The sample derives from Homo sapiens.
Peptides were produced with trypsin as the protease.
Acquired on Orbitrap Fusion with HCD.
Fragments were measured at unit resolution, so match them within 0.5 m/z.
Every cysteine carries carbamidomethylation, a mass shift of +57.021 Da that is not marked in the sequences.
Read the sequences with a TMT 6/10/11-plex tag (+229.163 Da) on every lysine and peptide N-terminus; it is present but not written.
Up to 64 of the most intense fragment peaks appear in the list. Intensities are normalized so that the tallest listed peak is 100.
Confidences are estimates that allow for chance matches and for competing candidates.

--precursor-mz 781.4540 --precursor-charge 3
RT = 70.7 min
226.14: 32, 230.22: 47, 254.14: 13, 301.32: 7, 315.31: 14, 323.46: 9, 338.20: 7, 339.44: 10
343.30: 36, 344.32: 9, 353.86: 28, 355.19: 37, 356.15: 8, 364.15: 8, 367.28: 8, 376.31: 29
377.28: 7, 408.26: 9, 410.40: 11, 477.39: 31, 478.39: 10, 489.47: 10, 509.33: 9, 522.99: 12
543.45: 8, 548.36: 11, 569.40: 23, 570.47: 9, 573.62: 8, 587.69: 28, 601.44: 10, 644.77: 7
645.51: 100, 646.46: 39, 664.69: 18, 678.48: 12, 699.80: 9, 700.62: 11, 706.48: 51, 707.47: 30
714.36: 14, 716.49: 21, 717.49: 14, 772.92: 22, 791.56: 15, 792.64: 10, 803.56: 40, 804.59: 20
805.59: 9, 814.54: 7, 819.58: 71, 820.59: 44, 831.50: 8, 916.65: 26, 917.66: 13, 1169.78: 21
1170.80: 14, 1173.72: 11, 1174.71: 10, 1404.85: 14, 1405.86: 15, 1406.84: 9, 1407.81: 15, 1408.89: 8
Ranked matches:
- IPEHLPQEPGVLSAPATK, 99%
Error: -0.4 ppm; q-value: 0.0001; From protein: AF4/FMR2 family member 3 (AFF3, P51826); Taxon: Homo sapiens; Neutral mass: 2341.340 Da; Residues the ladder does not order: P2-E3, P6-Q7, P9-G10, V11-L12
Annotated peaks: y1+ (376.31), y2+ (477.39), y3+ (548.36), y4+ (645.51), y4++ (323.46), y5+ (716.49), y6+ (803.56), y10+ (1169.78), b1+ (343.30), b3+ (569.40), b4+ (706.48), b4++ (353.86), b5+ (819.58), b5++ (410.40), b7++ (522.99), b8+ (1173.72), b8++ (587.69), b10++ (664.69), a1+ (315.31), a4+ (678.48), a5+ (791.56), y12++ or b11++ (714.36), y7+ or b6+ (916.65), y1+ isotope (377.28), y2+ isotope (478.39), b3+ isotope (570.47), y4+ isotope (646.46), b4+ isotope (707.47), y6+ isotope (804.59), b5+ isotope (820.59), y10+ isotope (1170.80)